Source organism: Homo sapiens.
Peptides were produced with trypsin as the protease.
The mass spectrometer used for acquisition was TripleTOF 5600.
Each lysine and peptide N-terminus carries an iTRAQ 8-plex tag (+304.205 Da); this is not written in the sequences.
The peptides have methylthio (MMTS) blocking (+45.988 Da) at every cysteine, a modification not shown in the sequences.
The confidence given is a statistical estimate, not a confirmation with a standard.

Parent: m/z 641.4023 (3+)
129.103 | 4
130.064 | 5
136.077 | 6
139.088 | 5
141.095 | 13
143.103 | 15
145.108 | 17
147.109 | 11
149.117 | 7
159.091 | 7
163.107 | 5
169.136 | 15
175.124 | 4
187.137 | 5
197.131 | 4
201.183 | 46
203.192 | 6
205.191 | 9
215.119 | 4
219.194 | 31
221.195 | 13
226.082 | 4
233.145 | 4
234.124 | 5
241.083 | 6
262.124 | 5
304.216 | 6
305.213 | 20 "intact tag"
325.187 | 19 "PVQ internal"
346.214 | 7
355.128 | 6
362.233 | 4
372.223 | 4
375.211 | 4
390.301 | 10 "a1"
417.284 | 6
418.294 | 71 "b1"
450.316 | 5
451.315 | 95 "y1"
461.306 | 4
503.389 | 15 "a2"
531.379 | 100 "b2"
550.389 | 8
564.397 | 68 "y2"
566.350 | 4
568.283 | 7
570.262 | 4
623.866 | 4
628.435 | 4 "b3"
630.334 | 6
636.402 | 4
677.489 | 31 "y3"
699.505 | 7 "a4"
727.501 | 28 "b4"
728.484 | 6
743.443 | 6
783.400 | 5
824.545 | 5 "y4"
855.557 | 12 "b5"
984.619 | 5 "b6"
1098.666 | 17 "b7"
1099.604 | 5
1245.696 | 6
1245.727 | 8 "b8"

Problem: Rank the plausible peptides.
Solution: LLPVQENFLLK
Confidence: 0.99
Close rivals: none